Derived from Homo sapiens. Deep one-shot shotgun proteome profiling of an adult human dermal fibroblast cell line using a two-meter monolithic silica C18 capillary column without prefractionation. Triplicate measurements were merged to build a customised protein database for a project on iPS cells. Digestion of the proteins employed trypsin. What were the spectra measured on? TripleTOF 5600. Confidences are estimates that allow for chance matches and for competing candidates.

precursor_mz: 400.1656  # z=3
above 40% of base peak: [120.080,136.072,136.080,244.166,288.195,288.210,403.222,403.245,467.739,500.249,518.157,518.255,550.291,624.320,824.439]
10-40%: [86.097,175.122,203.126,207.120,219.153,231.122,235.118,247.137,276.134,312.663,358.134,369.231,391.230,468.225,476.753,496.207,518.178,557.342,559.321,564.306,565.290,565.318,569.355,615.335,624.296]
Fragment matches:
  175.122 y1
  403.222 y3
  518.255 y4
  358.134 b3
  518.157 b4
  500.249 y4-H2O
  86.097 imm L/I
  136.072 imm Y
Best match: NDQC[Carbamidomethyl]YDDIR - 95%
Chemical formula: C47H71N15O20S
Matched intensity: 27%
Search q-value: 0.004
Protein match: Coronin-1C (CORO1C, Q9ULV4)
Location: 20-28
Neutral mass: 1197.475 Da
Residues whose order the peaks leave open: N1-Q3, D7-I8